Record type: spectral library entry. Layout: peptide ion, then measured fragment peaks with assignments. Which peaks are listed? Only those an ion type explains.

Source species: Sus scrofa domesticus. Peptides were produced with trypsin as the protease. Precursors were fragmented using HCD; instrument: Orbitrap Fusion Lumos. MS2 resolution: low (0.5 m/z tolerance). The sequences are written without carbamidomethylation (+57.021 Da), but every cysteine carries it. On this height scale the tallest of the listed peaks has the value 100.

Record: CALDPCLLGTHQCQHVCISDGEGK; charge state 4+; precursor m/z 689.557
204.2;27 [y2+]
232.1;14 [b2+]
345.2;8 [b3+]
390.2;4 [y4+]
460.1;8 [b4+]
705.4;5 [y7+]
766.3;100 [y20+++]
804.7;35 [y21+++]
842.2;20 [y22+++]
865.3;10 [y8+]
878.7;5 [y15++]
907.1;9 [y16++]
963.5;6 [y17++]
964.4;11 [y9+]
1020.3;10 [y18++]
1100.1;7 [y19++]
Chance of being right: 0.99

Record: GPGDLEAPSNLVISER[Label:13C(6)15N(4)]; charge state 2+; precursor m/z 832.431
155.2;6 [b2+]
185.2;6 [y1+]
327.1;21 [b4+]
383.2;7 [y3-H2O+]
401.2;16 [y3+]
412.2;14 [a5+]
422.2;6 [b5-H2O+]
440.2;13 [b5+]
514.2;12 [y4+]
551.2;7 [b6-H2O+]
569.2;12 [b6+]
613.2;11 [y5+]
622.2;10 [b7-H2O+]
640.2;21 [b7+]
824.3;6 [b9+]
1024.4;100 [y9+]
1025.5;76 [y9+ isotope]
1095.5;44 [y10+]
1096.5;36 [y10+ isotope]
1224.5;30 [y11+]
1337.6;6 [y12+]
Chance of being right: 0.99

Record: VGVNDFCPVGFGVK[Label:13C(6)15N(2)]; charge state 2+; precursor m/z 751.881
155.2;9 [y1+]
157.1;11 [b2+]
256.1;13 [b3+]
311.2;16 [y3+]
370.2;8 [b4+]
440.1;8 [y4-H2O+]
458.2;10 [y4+]
468.0;12 [b5-NH3+]
515.3;34 [y5+]
516.1;15 [y5+ isotope]
614.2;8 [b6-H2O+ or y6+]
624.3;11 [y11++]
693.3;11 [y13-H2O++ or y7-H2O+]
711.3;100 [y7+]
712.3;35 [y7+ isotope]
871.4;62 [y8+]
1018.4;54 [y9+]
1019.5;26 [y9+ isotope]
1133.4;31 [y10+]
1134.4;13 [y10+ isotope]
1247.4;52 [y11+]
1248.4;32 [y11+ isotope]
Chance of being right: 0.99